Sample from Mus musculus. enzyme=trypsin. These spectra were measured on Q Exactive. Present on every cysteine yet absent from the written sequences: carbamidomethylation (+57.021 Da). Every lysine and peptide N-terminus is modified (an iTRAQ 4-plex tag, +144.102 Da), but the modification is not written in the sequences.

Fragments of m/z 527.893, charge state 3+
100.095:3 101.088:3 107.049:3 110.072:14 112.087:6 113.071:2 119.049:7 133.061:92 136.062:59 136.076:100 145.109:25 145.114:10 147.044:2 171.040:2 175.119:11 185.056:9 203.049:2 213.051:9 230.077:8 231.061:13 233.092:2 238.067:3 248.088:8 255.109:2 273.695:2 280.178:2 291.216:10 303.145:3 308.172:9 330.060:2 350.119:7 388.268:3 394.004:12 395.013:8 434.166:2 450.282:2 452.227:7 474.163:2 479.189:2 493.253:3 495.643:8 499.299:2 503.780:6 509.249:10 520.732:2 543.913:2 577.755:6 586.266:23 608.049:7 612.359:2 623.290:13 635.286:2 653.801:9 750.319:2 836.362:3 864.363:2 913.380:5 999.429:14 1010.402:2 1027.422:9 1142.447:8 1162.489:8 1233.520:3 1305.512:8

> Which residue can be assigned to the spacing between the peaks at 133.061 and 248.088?
The separation is 115.027, consistent with aspartate (D) at residue mass 115.027.

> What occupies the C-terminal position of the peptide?
N (asparagine).

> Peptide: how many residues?
Number of residues: 12.

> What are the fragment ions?
imm. R-NH3: 112.087
y1: 133.061
imm. Y: 136.076
intact tag: 145.109
y2-H2O: 230.077
y2-NH3: 231.061
y2: 248.088
a1: 280.178
b1: 308.172
b3: 452.227
b4: 509.249
b8-NH3²⁺: 520.732
b9-NH3²⁺: 577.755
b9²⁺: 586.266
b5: 623.290

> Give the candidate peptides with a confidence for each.
YSGGNYRDNYDN [0.99]

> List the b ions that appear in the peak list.
b1, b3, b4, b5 and b9.

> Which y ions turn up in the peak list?
y1 and y2.

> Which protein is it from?
RNA-binding protein 3 (Rbm3, O89086), residues 142 to 153.

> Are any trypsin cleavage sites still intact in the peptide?
The sequence shows 1: after R7.